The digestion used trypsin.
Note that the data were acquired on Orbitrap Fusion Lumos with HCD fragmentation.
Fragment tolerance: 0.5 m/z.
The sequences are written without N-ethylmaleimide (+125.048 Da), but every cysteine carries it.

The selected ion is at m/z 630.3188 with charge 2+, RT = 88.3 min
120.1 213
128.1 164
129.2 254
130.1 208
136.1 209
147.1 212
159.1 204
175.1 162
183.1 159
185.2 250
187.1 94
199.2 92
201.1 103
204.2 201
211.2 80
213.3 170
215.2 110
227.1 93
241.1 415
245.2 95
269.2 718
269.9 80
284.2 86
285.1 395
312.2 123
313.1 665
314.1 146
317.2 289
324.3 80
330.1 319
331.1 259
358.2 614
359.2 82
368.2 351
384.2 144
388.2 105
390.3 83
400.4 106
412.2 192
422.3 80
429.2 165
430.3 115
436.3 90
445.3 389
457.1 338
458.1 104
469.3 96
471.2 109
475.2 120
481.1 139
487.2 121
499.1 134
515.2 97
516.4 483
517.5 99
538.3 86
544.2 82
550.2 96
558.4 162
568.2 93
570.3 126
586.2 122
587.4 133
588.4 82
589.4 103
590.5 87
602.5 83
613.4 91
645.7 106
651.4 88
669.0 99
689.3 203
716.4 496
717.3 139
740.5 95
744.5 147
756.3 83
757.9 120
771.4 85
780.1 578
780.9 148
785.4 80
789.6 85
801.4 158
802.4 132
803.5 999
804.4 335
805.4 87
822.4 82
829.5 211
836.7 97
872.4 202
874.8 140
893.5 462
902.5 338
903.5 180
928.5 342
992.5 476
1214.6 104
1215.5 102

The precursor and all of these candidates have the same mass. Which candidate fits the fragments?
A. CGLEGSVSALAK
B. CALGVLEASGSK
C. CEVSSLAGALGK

Choice C (CEVSSLAGALGK). Matches (b and y ions) = 5 for A, 3 for B and 14 for C.

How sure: firm
Fragment annotation: 147.1 (y1); 187.1 (y2-NH3); 201.1 (a1); 204.2 (y2); 317.2 (y3); 330.1 (a2); 358.2 (b2); 359.2 (b2+i); 388.2 (y4); 429.2 (a3); 445.3 (y5); 457.1 (b3); 458.1 (b3+i); 516.4 (y6); 517.5 (y6+i); 544.2 (b4); 716.4 (y8); 717.3 (y8+i); 785.4 (y9-H2O); 803.5 (y9); 804.4 (y9+i); 872.4 (b8); 902.5 (y10); 903.5 (y10+i)